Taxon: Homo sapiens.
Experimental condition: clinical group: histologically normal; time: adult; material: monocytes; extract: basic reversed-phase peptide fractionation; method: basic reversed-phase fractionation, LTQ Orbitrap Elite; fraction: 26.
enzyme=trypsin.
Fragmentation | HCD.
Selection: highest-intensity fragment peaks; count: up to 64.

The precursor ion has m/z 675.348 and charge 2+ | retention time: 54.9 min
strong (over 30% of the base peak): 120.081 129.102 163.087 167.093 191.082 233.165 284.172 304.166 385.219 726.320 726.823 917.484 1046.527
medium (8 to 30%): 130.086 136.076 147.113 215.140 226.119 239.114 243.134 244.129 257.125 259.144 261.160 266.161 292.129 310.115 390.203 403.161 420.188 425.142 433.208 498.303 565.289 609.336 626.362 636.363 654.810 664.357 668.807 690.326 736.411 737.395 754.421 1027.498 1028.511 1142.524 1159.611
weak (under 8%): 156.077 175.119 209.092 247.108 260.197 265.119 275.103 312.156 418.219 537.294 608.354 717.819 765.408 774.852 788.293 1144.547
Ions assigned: imm(F) at 120.081, y1-H2O at 129.102, y1-NH3 at 130.086, imm(Y) at 136.076, y1 at 147.113, a1 at 163.087, b1 at 191.082, LT internal at 215.140, TH internal at 239.114, LE internal at 243.134, QQ internal at 257.125, y2-H2O at 266.161, y2 at 284.172, YQ internal at 292.129, b2 at 304.166, y3 at 385.219, YQQ internal at 420.188, b3 at 433.208, y4 at 498.303, y5-H2O at 608.354, y5-NH3 at 609.336, y5 at 626.362, y6-H2O at 736.411, y6-NH3 at 737.395, y6 at 754.421, y7 at 917.484, y8-H2O at 1028.511, y8 at 1046.527, y9 at 1159.611
Likeliest peptide: [+43.0058]-FLEYQQLTHK
Certainty: 99%
Calculated monoisotopic mass: 1348.6776 Da; Intensity explained: 64%; Organism: Homo sapiens; Measured neutral mass: 1348.681 Da